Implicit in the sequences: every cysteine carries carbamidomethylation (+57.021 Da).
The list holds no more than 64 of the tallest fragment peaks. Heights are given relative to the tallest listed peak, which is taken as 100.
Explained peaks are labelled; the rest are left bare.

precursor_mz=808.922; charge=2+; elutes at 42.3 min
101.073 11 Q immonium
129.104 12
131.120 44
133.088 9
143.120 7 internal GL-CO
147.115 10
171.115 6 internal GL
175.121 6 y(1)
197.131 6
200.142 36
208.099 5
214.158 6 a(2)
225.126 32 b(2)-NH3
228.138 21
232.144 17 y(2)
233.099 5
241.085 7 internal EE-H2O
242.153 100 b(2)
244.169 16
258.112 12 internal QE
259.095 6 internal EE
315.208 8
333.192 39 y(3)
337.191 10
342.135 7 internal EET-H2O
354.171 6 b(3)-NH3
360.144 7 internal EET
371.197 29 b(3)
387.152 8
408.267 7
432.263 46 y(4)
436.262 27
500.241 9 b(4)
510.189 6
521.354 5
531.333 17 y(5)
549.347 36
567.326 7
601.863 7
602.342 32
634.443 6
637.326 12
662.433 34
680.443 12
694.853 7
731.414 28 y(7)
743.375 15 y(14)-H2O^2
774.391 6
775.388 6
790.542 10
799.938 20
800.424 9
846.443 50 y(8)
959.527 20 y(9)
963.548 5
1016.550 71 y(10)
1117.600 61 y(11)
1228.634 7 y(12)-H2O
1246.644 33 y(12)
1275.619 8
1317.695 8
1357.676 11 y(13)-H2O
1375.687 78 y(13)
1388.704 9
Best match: LQEETGLDEAVVTGR
Estimated probability: 99%
Alternative assignments: none
Modifications: none | Elemental formula: C67H113N19O27 | Theoretical neutral mass: 1615.8053 Da | Matched intensity: 61% | Protein match: Acetyl-coenzyme A carboxylase carboxyl transferase subunit beta (accD, A0AAW8REC1) | Taxon: Carnobacterium divergens | Measured neutral mass: 1615.829 Da | Residues the ladder does not order: L1-Q2, E9-A10

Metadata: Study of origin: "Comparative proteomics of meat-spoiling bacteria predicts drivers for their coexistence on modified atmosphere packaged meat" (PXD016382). The sample: material: bacterial cells; medium: meat simulation medium; time: exponential growth phase. Peptides were produced with trypsin as the protease. Tandem mass spectra were obtained on Q Exactive HF-X by means of HCD fragmentation.